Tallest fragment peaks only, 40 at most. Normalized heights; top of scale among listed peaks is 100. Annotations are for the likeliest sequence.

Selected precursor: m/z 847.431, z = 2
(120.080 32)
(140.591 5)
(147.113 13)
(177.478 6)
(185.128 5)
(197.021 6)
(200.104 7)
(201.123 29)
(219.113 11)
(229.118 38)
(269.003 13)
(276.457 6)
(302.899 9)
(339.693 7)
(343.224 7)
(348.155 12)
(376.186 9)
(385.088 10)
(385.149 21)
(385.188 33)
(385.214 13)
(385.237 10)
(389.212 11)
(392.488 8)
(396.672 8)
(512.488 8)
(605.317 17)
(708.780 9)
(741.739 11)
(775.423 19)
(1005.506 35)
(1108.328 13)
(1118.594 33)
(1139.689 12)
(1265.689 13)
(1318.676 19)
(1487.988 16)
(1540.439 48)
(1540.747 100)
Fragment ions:
120.08 → imm. F
147.11 → y1
201.12 → a2
229.12 → b2
348.16 → int FAE
376.19 → b3
605.32 → y5
775.42 → y7
1005.51 → y9
1118.59 → y10
1318.68 → y12
Best hit: DIFAEITEGISELEK
Estimated probability: 0.99
Other candidates: none in contention
PTMs: none | Elemental formula: C75H120N16O28 | Cleavages seen: 7 of 14 | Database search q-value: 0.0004 | From protein: Uncharacterized protein (FUT82_04485, A0A0B7GW31) | Protein positions: 178-192 | Neutral mass: 1692.847 Da

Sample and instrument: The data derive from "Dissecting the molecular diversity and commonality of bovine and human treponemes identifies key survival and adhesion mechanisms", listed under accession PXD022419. Sample conditions: organism: Treponema phagedenis; material: cell pellet. Peptides were produced with trypsin as the protease. The instrument in this experiment was Q Exactive.